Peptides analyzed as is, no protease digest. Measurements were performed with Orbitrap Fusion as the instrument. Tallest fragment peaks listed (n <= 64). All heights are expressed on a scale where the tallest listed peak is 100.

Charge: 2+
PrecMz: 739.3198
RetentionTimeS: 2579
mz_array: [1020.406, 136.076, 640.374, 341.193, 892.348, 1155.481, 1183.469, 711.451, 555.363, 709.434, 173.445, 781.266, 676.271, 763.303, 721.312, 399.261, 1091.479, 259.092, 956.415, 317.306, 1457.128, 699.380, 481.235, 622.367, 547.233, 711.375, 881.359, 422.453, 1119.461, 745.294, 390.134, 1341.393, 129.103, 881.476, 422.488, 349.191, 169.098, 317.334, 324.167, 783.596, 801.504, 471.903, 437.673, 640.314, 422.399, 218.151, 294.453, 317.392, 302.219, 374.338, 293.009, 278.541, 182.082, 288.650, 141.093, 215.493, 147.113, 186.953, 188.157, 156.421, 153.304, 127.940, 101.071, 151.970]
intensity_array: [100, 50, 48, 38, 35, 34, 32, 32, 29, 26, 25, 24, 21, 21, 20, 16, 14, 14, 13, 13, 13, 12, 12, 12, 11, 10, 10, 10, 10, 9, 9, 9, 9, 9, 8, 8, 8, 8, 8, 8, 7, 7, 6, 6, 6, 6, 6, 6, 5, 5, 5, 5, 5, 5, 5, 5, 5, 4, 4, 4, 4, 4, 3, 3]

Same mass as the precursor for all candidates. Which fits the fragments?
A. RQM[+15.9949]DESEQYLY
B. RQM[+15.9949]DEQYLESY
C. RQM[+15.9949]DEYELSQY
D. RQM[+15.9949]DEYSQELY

A (RQM[+15.9949]DESEQYLY).

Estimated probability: 99%
Peak annotations: imm Q at 101.071, imm Y at 136.076, y(1) at 182.082, b(7)-H2O^2 at 437.673, b(4) at 547.233, b(5) at 676.271, b(6)-H2O at 745.294, b(6) at 763.303, b(7) at 892.348, b(8) at 1020.406, a(9) at 1155.481, b(9) at 1183.469